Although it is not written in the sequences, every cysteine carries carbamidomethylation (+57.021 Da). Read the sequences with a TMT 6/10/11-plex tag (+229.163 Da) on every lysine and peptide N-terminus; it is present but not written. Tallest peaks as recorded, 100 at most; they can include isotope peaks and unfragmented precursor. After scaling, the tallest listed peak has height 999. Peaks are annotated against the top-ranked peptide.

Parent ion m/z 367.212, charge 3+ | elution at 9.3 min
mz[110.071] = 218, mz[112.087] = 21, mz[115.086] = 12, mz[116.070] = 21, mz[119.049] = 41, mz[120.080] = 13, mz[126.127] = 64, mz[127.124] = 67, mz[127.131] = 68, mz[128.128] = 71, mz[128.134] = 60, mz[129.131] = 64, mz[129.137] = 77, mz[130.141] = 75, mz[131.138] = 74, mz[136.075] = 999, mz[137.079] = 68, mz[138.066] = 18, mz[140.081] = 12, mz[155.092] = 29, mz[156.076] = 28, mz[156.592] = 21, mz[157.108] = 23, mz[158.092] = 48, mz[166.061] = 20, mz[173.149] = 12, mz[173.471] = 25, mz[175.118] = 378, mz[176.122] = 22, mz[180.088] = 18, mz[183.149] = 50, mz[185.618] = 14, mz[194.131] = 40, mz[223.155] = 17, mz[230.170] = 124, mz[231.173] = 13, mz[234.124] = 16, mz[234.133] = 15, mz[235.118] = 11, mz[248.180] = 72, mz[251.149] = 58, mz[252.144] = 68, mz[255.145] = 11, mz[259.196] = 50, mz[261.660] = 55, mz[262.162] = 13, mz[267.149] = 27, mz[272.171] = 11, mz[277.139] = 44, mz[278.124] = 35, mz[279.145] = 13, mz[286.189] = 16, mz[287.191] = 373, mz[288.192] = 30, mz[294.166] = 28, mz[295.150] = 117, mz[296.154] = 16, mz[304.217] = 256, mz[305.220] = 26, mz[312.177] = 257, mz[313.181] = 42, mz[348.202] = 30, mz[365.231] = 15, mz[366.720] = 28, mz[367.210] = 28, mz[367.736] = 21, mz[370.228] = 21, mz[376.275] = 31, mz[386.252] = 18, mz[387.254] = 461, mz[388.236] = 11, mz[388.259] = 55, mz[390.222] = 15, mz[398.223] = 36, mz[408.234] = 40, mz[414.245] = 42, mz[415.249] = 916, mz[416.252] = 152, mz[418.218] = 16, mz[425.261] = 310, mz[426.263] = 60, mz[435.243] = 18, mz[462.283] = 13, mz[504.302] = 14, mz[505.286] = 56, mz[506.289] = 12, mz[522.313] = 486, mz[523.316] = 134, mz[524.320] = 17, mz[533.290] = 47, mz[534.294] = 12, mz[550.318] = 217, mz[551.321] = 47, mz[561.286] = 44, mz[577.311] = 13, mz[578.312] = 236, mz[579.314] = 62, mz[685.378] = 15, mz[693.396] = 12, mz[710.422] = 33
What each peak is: 175.118 y1 +R; 312.177 y2 +H; 156.592 y2 2+; 425.261 y3 +L; 522.313 y4 +P; 261.660 y4 2+; 685.378 y5 +Y; 287.191 b1 +G; 415.249 b2 +Q; 578.312 b3 +Y; 157.108 y1-H2O; 158.092 y1-NH3; 294.166 y2-H2O; 295.150 y2-NH3; 408.234 y3-NH3; 504.302 y4-H2O; 505.286 y4-NH3; 398.223 b2-NH3; 561.286 b3-NH3; 259.196 a1; 387.254 a2; 550.318 a3; 367.210 precursor 3+; 223.155 int LH-CO; 251.149 int LH; 348.202 int PLH; 110.071 Imm-H; 112.087 Imm-R-NH3; 136.075 Imm-Y; 230.170 tag ion; 126.127 reporter ion; 127.124 reporter ion; 127.131 reporter ion; 128.128 reporter ion; 128.134 reporter ion; 129.131 reporter ion; 129.137 reporter ion; 130.141 reporter ion; 131.138 reporter ion; 137.079 Imm-Y isotope; 176.122 y1 isotope; 231.173 tag ion isotope; 262.162 y4 2+ isotope; 288.192 b1 isotope; 296.154 y2-NH3 isotope; 313.181 y2 isotope; 388.259 a2 isotope; 416.252 b2 isotope; 426.263 y3 isotope; 506.289 y4-NH3 isotope; 523.316 y4 isotope; 524.320 y4 2nd isotope; 551.321 a3 isotope; 579.314 b3 isotope
Peptide call: GQYPLHR (prob. 0.99)
Mods: only the fixed ones
Explained intensity: 84%
Cleavages seen: 6 of 6
Source protein: Putative proteasome regulatory protein (CTHT_0008900, G0S065)
Organism: Chaetomium thermophilum
Measured neutral mass: 1098.614 Da
Residues the ladder does not order: none

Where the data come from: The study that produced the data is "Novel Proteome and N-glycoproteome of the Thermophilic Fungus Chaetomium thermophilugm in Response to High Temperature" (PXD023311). The sample was taken from Thermochaetoides thermophila. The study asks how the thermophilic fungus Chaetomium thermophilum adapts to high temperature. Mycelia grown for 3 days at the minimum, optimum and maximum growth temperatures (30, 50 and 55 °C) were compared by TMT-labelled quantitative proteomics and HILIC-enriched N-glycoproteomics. Sample details: strain: CGMCC 3.17990; material: mycelium; medium: CCM medium; time: 3 days growth; temperature: 30, 50 and 55 °C mixed in one TMT set; fraction: 16. Peptides were generated by digestion with trypsin. The mass spectrometer used was Q Exactive Plus, with HCD as the fragmentation method.